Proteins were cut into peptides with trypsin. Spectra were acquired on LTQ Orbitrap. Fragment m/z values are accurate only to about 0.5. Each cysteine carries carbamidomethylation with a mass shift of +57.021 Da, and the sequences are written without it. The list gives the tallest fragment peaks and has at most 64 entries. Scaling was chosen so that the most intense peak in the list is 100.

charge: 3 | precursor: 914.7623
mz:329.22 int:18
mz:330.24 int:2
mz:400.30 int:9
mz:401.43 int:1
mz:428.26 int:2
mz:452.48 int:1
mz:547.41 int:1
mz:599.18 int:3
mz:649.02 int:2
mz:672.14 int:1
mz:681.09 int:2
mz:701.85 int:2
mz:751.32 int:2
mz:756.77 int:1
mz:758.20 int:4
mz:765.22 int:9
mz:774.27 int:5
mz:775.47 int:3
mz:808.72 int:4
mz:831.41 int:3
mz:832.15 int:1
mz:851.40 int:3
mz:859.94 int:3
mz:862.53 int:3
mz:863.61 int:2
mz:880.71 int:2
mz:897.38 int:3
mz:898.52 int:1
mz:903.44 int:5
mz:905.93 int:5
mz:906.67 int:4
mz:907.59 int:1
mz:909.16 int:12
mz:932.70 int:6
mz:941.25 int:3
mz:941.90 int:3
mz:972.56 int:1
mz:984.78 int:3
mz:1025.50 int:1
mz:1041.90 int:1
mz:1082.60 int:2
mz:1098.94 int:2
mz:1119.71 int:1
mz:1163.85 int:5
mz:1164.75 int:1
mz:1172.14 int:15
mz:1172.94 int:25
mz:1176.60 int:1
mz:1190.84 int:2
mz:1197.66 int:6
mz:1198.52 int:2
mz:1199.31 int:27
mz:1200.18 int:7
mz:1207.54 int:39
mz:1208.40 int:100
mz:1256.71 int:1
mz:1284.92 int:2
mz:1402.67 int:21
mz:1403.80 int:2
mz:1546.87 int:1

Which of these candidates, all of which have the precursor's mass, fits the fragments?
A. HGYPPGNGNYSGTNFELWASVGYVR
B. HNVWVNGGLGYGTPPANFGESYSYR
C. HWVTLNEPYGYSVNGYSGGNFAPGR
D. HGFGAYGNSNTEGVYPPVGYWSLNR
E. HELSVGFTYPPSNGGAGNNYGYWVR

Answer: C

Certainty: 99%
Matched peaks: {"329.22": "y3", "400.30": "y4", "1197.66": "b10", "681.09": "b11++", "1546.87": "b13", "774.27": "b13++", "941.25": "b16++", "984.78": "b17++", "1172.14": "b21++", "1207.54": "b22++", "1284.92": "b24++", "765.22": "b13-H2O++ or y15-NH3++", "909.16": "parent-H2O+++", "401.43": "y4 isotope", "1198.52": "b10 isotope"}